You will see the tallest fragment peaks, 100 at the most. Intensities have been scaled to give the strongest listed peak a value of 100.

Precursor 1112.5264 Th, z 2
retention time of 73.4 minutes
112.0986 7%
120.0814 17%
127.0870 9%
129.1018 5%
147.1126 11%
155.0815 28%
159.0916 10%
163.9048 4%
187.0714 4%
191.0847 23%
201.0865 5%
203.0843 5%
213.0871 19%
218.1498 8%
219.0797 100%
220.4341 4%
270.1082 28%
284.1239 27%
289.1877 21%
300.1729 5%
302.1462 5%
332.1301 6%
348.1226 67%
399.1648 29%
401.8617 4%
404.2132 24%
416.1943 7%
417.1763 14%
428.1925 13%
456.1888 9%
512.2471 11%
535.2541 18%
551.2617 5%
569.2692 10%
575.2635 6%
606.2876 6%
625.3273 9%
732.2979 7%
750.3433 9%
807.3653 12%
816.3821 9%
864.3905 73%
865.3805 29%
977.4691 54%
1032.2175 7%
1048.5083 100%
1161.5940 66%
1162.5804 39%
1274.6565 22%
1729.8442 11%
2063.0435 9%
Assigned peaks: 147.1126 y1, 218.1498 y2, 289.1877 y3, 404.2132 y4, 535.2541 y5, 606.2876 y6, 750.3433 y8, 807.3653 y9, 864.3905 y10, 977.4691 y11, 1048.5083 y12, 1161.5940 y13, 1729.8442 y18, 219.0797 b2, 348.1226 b3, 129.1018 y1-H2O, 155.0815 b2-CH4SO, 284.1239 b3-CH4SO, 191.0847 a2, 187.0714 int. DA, 201.0865 int. AE, 203.0843 int. AM, 213.0871 int. PD, 270.1082 int. GPD, 300.1729 int. WI, 399.1648 int. PDW, 417.1763 int. FGPD, 456.1888 int. GPDW, 512.2471 int. PDWI, 120.0814 imm. F, 159.0916 imm. W
ID: M[Oxidation]AEFGPDWIIALGGGSAMDAAK [99%]
Precursor mass error: +1.9 ppm | Matched intensity: 80% | Source protein: Iron-containing alcohol dehydrogenase (TPE_0336, S5ZJU8) | Position in protein: 81-102 | Precursor neutral mass: 2223.038 Da

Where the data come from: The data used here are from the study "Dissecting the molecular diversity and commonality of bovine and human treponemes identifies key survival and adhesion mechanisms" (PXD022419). Sample details: organism: Treponema pedis; material: cell pellet. The digesting enzyme was trypsin. MS/MS acquired on Q Exactive.